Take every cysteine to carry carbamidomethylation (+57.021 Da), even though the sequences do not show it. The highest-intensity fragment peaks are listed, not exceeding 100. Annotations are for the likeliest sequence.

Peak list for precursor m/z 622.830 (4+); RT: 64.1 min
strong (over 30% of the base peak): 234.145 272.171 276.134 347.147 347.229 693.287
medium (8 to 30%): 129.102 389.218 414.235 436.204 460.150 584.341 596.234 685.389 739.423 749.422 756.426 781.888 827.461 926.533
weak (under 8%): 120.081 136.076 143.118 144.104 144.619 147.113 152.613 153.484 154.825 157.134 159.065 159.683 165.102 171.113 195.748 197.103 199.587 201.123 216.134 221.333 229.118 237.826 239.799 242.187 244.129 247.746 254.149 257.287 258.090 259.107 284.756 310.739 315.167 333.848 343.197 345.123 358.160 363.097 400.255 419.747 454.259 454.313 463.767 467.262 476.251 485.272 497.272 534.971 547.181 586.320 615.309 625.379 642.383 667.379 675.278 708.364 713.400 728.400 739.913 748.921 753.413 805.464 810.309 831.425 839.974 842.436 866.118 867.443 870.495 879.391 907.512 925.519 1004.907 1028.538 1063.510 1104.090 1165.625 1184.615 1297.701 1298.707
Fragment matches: y1 +K 147.113; y2 +S 234.145; y4 +SD 436.204; y5 +C 596.234; y6 +P 693.287; y6^2+ 347.147; y8 +SV 879.391; y10 +AL 1063.510; y14^2+ 781.888; y15^2+ +V 831.425; b2 +GI 171.113; b4 +DK 414.235; b5 +A 485.272; b6 +V 584.341; b7 +T 685.389; b7^2+ 343.197; b8 +A 756.426; b9 +A 827.461; b10 +V 926.533; b10^2+ 463.767; b12 +EE 1184.615; b13 +L 1297.701; b14^2+ +K 713.400; b15^2+ +A 748.921; b16^2+ +L 805.464; y1-18 129.102; y2-18 216.134; y6-18 675.278; y13-18^2+ 708.364; b5-18 467.262; b7-18 667.379; b15-18^2+ 739.913; b17-18^2+ 839.974; a2 143.118; internal VT 201.123; internal ID 229.118; internal LK 242.187; internal DK 244.129; internal PC 258.090; internal DKA 315.167; internal PCS 345.123; internal VEE 358.160; internal CSD 363.097; internal KAVT 400.255; internal PCSD 460.150; internal PCSDS 547.181; b15^2+ isotope 749.422; b13 isotope 1298.707
Assignment: GIDKAVTAAVEELKALSVPCSDSK [99%]
Formula: C106H182N28O38S
Share of listed intensity explained: 61%
Cleavages seen: 18 of 23
Protein: Chaperonin GroEL (groEL, P0A6F7)
Location: 119-142
Protein's organism: Escherichia coli
Precursor neutral mass: 2487.291 Da
Stretches of unproven order: G1-I2, D3-K4, S17-V18, S21-D22

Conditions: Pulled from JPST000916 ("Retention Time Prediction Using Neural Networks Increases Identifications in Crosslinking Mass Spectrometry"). Material from Escherichia coli was analysed. Recorded for this sample: material: Fanconi anaemia monoubiquitin ligase complex; extract: SCX fractionation; fraction: SCX 25 to 28. Digested with trypsin. Which instrument? Q Exactive.